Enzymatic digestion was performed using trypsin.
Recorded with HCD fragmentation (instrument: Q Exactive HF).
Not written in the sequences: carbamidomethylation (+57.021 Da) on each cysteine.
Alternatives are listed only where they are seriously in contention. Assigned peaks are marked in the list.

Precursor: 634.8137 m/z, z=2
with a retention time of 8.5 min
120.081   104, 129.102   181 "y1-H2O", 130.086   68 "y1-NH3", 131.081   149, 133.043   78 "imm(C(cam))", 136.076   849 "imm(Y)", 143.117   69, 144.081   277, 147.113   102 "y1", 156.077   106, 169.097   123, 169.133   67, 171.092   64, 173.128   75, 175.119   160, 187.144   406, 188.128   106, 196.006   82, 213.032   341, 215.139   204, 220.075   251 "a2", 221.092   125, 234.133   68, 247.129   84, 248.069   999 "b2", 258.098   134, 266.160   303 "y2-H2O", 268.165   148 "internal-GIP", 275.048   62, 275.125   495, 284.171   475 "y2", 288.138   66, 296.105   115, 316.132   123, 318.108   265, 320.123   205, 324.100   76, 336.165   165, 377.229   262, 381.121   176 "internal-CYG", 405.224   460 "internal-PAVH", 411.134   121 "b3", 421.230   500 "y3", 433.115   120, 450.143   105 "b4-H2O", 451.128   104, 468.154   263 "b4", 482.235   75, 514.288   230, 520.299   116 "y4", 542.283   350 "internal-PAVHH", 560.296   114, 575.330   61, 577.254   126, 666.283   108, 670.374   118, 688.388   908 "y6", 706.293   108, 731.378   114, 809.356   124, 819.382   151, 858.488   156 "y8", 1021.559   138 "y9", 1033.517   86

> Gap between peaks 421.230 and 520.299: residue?
The gap is 99.069, which matches valine (V), residue mass 99.068.

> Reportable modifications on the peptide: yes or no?
No, none.

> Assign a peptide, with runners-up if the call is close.
SCYGIPAVHHK (99%)

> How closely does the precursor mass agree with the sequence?
A theoretical m/z of 634.8139 puts the error at -0.3 ppm.

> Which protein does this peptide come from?
non-specific serine/threonine protein kinase (AT9943_LOCUS10040, A0A7G2EM74), residues 202 to 212; it is shared, with other genes numbering 1.

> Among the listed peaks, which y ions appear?
y1, y2, y3, y4, y6, y8 and y9.

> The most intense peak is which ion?
The signal at m/z 248.069 is annotated b2: the first 2 residues (SC), charge 1+.